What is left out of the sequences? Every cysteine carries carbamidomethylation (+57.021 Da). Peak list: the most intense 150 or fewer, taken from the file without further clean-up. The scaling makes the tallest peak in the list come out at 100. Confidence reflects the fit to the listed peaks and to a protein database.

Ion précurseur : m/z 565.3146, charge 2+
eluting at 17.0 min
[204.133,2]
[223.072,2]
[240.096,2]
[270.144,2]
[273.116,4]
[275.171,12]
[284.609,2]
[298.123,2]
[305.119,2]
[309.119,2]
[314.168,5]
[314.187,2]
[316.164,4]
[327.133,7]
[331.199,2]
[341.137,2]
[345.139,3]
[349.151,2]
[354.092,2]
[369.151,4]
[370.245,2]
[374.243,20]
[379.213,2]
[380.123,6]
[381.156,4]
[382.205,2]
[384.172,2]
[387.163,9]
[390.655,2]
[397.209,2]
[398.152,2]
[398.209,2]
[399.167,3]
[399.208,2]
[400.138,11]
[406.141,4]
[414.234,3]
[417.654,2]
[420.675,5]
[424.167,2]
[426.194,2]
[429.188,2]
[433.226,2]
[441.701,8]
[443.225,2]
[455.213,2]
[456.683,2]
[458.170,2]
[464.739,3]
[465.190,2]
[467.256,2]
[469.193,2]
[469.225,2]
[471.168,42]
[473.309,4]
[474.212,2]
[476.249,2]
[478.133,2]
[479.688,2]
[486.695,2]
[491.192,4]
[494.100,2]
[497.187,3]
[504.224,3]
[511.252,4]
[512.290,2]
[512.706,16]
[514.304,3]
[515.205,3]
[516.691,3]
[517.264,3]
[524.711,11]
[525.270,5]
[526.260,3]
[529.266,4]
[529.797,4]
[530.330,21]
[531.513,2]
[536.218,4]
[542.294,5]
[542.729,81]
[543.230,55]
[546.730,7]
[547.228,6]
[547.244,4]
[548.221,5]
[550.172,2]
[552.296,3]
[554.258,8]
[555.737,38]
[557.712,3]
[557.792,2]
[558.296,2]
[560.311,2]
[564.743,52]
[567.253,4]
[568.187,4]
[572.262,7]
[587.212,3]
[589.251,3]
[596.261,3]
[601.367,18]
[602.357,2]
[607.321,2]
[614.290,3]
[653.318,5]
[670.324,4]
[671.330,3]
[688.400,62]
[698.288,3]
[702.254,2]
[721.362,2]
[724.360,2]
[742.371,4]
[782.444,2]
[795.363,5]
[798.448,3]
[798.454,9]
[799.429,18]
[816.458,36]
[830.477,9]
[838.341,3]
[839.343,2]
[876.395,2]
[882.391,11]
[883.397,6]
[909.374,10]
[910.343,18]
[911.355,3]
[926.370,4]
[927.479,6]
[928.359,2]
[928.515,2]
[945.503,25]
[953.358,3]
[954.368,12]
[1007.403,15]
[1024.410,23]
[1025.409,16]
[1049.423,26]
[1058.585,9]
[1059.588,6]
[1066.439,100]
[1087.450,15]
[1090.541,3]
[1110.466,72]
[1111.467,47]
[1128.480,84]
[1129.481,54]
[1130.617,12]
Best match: ALEQSAGVVAGK 0.99
Mods: none
Calculated monoisotopic mass: 1128.6139 Da
Mass error: +0.7 ppm
Explained intensity: 19%
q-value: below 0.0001
Organism: Brucella abortus
Stretches of unproven order: G11-K12
Assignments: 204.133 (y_2) | 275.171 (y_3) | 374.243 (y_4) | 473.309 (y_5) | 530.330 (y_6) | 601.367 (y_7) | 688.400 (y_8) | 816.458 (y_9) | 945.503 (y_10) | 1058.585 (y_11) | 529.797 (y_11++) | 314.168 (b_3) | 529.266 (b_5) | 798.448 (y_9-H2O) | 799.429 (y_9-NH3) | 464.739 (y_10-NH3++) | 511.252 (b_5-H2O) | 327.133 (internal EQS-H2O) | 345.139 (internal EQS) | 1059.588 (y_11 isotope)

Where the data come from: Sample origin: Brucella abortus. Experimental condition: material: cell lysate; extract: Strep-tag affinity pull-down of MpcA (MagStrep XT beads). The protease used was trypsin. The mass spectrometer used for acquisition was timsTOF Pro.